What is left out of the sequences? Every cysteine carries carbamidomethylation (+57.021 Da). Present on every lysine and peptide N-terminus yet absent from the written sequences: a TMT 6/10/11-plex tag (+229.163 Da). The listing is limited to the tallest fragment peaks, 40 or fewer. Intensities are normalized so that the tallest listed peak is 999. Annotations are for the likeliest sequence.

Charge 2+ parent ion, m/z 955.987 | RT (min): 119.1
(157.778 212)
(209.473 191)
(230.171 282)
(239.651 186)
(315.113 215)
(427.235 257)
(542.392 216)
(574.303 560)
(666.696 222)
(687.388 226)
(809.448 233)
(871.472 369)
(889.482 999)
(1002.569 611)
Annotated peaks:
574.303: b4
687.388: b5
889.482: b7
1002.569: b8
871.472: b7-H2O
230.171: intact tag
Proposed peptide: GTGELTTLLNSMCTAI
Probability correct: 0.90
Alternative assignments: -
PTMs: only the fixed ones; Monoisotopic mass: 1909.9692 Da; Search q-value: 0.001; Source protein: Fructose-1,6-bisphosphatase 1 (fbp1b, Q7T337); Protein positions: 27-42; Neutral mass: 1909.959 Da; Specificity: one end was not made by the enzyme; Order taken from the database: G1-E4, L9-I16

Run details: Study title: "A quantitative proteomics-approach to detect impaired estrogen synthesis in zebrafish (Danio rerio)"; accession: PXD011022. The sample analysed here came from Danio rerio. Digestion: trypsin. Mass spectrometer: Q Exactive.